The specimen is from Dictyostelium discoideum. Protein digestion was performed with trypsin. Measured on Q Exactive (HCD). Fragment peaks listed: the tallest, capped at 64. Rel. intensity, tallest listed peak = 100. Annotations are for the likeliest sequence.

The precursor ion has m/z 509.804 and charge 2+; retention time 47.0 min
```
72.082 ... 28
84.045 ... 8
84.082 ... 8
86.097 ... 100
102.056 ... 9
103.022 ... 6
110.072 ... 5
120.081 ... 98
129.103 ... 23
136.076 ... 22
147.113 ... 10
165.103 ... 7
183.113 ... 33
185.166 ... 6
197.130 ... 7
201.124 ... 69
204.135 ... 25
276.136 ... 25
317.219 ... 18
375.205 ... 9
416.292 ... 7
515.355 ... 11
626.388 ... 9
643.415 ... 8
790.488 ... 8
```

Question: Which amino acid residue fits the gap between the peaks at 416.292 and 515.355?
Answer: gap=99.063; residue=valine (V); residue mass=99.068

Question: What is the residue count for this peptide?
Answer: It contains 9 residues.

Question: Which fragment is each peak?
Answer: 147.113 is y1 +K; 204.135 is y2 +G; 317.219 is y3 +L; 416.292 is y4 +V; 515.355 is y5 +V; 643.415 is y6 +Q; 790.488 is y7 +F; 129.103 is y1-H2O; 626.388 is y6-NH3; 102.056 is a1; 201.124 is a2; 276.136 is int(FQ); 375.205 is int(VFQ); 72.082 is immonium V; 84.045 is immonium E-H2O; 84.082 is immonium K-NH3; 86.097 is immonium L/I; 120.081 is immonium F

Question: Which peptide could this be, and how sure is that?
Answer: EVFQVVLGK [secure]

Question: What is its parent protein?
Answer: Aldehyde dehydrogenase (DDB_G0276305, Q551V0), residues 242 to 250.

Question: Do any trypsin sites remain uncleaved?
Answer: Zero missed sites.